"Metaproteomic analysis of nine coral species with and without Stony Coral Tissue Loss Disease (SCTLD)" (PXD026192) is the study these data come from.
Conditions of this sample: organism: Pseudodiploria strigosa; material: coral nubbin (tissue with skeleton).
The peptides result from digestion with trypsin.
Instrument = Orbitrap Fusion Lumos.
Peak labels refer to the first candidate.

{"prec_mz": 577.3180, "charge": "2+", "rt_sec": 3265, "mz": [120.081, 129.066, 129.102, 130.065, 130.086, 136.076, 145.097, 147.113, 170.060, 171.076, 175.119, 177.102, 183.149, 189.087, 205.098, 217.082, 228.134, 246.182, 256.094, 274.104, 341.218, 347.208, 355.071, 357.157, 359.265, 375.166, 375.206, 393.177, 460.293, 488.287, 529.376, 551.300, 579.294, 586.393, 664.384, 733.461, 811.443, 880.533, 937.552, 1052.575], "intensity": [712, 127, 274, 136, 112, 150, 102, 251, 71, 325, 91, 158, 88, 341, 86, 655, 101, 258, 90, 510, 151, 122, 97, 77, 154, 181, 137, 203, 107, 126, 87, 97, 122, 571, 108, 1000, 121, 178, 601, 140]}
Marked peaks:
147.113 y1
246.182 y2
359.265 y3
529.376 y5
586.393 y6
733.461 y7
880.533 y8
937.552 y9
1052.575 y10
217.082 b2
274.104 b3
129.102 y1-H2O
130.086 y1-NH3
256.094 b3-H2O
189.087 a2
177.102 internal-GF-CO
205.098 internal-GF
228.134 internal-GGL
341.218 internal-GGLI
375.206 internal-FGGL
120.081 imm(F)
Candidate sequences: {"TDGFFGGLIVK": "99%"}
Calculated mass: 1152.6179 Da
Bond coverage: 9 of 10
Observed mass: 1152.621 Da
Order not fixed by the main ion series: G7-L8